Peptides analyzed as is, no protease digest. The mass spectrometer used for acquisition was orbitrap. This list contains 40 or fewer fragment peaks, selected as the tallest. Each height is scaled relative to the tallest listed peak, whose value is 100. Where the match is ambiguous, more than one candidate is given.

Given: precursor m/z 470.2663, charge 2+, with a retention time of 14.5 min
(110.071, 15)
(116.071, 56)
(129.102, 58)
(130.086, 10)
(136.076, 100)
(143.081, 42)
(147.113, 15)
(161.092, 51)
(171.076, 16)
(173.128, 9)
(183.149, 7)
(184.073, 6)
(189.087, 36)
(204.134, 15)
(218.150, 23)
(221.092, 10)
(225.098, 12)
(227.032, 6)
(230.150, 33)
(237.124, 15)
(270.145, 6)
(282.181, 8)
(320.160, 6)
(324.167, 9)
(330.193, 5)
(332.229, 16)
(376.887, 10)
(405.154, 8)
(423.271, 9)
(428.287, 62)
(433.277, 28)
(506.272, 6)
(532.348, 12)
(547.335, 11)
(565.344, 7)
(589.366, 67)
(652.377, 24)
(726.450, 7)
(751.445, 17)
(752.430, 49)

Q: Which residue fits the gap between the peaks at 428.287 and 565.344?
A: The observed gap, 137.057, agrees with the residue mass of histidine (H), 137.059.

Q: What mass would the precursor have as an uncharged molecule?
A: 938.518 Da, the result of (m/z minus 1.00728) times 2.

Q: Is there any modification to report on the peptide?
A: No modifications to list.

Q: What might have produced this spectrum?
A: STVSHPIAK 0.99

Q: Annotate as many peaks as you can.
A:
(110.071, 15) [immonium H]
(116.071, 56) [n/a]
(129.102, 58) [y1-H2O+]
(130.086, 10) [y1-NH3+]
(136.076, 100) [n/a]
(143.081, 42) [n/a]
(147.113, 15) [y1+]
(161.092, 51) [a2+]
(171.076, 16) [b2-H2O+]
(173.128, 9) [n/a]
(183.149, 7) [n/a]
(184.073, 6) [n/a]
(189.087, 36) [b2+]
(204.134, 15) [n/a]
(218.150, 23) [y2+]
(221.092, 10) [n/a]
(225.098, 12) [n/a]
(227.032, 6) [n/a]
(230.150, 33) [n/a]
(237.124, 15) [n/a]
(270.145, 6) [b3-H2O+]
(282.181, 8) [int PIA]
(320.160, 6) [n/a]
(324.167, 9) [int VSH]
(330.193, 5) [n/a]
(332.229, 16) [n/a]
(376.887, 10) [n/a]
(405.154, 8) [n/a]
(423.271, 9) [n/a]
(428.287, 62) [y4+]
(433.277, 28) [n/a]
(506.272, 6) [n/a]
(532.348, 12) [n/a]
(547.335, 11) [n/a]
(565.344, 7) [y5+]
(589.366, 67) [n/a]
(652.377, 24) [y6+]
(726.450, 7) [n/a]
(751.445, 17) [y7+]
(752.430, 49) [n/a]
Likely interfering peptide: STYGVTKGK/2 at m/z 470.76, with y2+ 204.134; y3+ 332.229; y4+ 433.277; y5+ 532.348; y6+ 589.366; y7+ 752.430